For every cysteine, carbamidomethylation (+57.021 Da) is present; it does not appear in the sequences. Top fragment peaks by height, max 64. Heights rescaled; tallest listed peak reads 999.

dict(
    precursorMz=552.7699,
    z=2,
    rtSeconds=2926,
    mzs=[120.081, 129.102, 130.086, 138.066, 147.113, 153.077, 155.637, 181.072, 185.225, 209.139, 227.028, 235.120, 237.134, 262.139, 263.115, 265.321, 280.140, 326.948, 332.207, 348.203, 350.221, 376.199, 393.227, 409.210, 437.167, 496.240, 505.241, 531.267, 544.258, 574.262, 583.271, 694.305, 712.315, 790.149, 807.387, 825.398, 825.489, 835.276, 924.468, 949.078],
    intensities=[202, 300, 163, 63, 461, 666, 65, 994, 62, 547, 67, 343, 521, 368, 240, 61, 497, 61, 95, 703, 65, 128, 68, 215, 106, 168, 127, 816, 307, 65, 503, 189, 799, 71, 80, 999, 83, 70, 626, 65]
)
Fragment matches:
120.081: immonium F
129.102: y1-H2O
130.086: y1-NH3
147.113: y1
153.077: a1
181.072: b1
262.139: y2
280.140: b2
393.227: b3
409.210: y3
437.167: int. SSFD
496.240: y4
544.258: prec-NH3 2+
583.271: y5
694.305: y6-H2O
712.315: y6
807.387: y7-H2O
825.398: y7
924.468: y8
Best hit: (+43.01)-HVIESSFDK
Confidence: 90%
Modifications: carbamylation on the N-terminus | Chemical formula: C48H73N13O17 | Precursor error: +0.5 ppm | Cleavages seen: 8 of 8 | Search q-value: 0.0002

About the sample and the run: The proteins underwent trypsin digestion. Acquisition details: instrument Orbitrap Exploris 480, fragmentation HCD.